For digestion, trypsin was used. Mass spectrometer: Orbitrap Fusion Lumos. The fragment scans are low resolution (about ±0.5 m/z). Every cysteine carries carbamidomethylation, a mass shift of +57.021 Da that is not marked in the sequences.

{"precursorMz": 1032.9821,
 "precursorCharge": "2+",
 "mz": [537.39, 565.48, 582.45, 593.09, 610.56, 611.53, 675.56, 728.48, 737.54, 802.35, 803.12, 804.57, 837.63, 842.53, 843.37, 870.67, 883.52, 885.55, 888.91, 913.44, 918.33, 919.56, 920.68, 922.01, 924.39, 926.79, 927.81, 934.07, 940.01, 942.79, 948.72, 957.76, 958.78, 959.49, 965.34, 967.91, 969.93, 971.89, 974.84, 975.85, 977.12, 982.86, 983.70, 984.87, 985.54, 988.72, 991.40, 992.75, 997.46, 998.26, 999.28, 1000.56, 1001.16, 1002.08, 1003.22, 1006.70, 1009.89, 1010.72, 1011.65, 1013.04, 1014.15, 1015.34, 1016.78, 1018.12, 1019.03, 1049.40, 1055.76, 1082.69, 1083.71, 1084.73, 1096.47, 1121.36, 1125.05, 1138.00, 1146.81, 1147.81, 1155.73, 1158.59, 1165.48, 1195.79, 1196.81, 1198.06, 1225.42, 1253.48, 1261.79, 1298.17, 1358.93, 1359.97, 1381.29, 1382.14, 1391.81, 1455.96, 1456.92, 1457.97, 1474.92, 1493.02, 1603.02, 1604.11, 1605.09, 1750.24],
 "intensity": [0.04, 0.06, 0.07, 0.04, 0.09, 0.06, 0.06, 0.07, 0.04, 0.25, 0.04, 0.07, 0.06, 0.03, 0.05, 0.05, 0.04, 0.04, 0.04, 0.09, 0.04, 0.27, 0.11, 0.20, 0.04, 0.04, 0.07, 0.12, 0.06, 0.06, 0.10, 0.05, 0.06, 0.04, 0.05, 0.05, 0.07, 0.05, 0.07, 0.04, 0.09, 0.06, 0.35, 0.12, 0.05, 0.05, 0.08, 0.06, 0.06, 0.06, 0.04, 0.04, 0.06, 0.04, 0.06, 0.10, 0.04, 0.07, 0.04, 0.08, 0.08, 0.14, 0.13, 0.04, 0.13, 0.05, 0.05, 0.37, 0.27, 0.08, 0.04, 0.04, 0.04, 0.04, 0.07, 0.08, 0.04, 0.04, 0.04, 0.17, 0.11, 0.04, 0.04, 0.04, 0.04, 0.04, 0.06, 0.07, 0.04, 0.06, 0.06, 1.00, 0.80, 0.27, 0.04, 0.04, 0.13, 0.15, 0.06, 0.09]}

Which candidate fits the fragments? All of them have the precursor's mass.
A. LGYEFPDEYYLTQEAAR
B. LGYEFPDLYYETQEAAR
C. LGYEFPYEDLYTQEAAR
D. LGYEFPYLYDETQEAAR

Final answer: D, LGYEFPYLYDETQEAAR. Counting the matched b and y ions gives 7 for A, 11 for B, 10 for C and 15 for D.

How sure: confident
Explained peaks: 675.56 y6; 804.57 y7; 919.56 y8; 1082.69 y9; 1195.79 y10; 1358.93 y11; 1455.96 y12; 1603.02 y13; 802.35 y13++; 610.56 b5; 870.67 b7; 983.70 b8; 1146.81 b9; 1261.79 b10; 582.45 a5; 842.53 a7; 920.68 y8 iso1; 984.87 b8 iso1; 1083.71 y9 iso1; 1196.81 y10 iso1; 1456.92 y12 iso1; 1604.11 y13 iso1